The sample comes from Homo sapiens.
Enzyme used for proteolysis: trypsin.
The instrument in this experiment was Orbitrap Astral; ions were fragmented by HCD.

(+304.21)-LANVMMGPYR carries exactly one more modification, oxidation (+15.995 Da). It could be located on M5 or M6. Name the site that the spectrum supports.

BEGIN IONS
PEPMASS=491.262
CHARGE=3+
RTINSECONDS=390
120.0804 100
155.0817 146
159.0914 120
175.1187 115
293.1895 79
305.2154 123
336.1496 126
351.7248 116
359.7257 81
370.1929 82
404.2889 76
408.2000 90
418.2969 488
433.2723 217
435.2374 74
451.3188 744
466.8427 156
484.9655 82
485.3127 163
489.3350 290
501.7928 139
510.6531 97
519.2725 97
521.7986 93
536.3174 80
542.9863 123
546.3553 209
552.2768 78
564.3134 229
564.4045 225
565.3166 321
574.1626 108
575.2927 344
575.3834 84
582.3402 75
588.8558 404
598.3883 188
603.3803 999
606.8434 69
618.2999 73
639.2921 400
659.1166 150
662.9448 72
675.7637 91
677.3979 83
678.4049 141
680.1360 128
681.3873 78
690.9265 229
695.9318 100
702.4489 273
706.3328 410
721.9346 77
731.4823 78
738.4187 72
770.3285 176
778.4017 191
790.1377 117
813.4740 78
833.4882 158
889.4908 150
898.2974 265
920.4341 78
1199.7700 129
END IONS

The site is M6, and the peptide is written (+304.21)-LANVMM(+15.99)GPYR. Placement on M6 fits y5 at 639.2921 and b5 at 833.4882; placement on M5 does not.

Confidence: very high, 99%
Fragment matches: 175.1187 y1 | 305.2154 cleaved tag | 418.2969 b1 | 435.2374 y3 | 489.3350 b2 | 575.2927 y5-64 | 575.3834 a3 | 603.3803 b3 | 639.2921 y5 | 702.4489 b4 | 706.3328 y6-64 | 770.3285 y6 | 833.4882 b5